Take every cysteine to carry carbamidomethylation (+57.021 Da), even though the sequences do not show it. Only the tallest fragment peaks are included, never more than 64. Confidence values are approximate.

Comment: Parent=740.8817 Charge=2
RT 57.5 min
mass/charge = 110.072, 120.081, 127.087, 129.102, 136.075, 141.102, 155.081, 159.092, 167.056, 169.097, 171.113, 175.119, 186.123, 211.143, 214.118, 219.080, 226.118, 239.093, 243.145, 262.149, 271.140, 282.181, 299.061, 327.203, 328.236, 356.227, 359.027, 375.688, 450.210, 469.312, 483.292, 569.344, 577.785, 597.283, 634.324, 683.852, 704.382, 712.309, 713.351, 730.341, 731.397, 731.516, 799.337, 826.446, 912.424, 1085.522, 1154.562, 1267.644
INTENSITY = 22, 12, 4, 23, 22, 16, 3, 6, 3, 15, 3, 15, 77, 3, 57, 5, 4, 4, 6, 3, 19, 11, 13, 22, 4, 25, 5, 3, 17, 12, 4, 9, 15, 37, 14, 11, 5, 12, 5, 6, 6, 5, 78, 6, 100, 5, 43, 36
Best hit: NVLK(+114.04)ISDFGMSR
Reliability: 99%
Elemental formula: C63H105N19O20S; Error: -1.0 ppm; Intensity explained: 71%; From protein: Tyrosine-protein kinase Fes/Fps (Fes, P16879); Position in protein: 695-706; Species: Mus musculus; Residues whose order the peaks leave open: N1-V2, G9-M10
Peak annotations:
120.081: imm. F
175.119: y1
186.123: a2
214.118: b2
219.080: internal MS
262.149: y2
327.203: b3
328.236: internal LK(+114.04)-CO
356.227: internal LK(+114.04)
450.210: y4
469.312: internal LK(+114.04)I
569.344: b4
577.785: y9++
597.283: y5
634.324: y10++
712.309: y6
799.337: y7
912.424: y8
1154.562: y9
1267.644: y10

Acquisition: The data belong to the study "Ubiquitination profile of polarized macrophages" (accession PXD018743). Organism(s): Mus musculus. Experimental condition: material: macrophages; treatment: lipopolysaccharide; extract: K-ε-GG ubiquitin remnant peptide enrichment. Proteins were proteolysed with trypsin. Data were collected with HCD fragmentation on Q Exactive.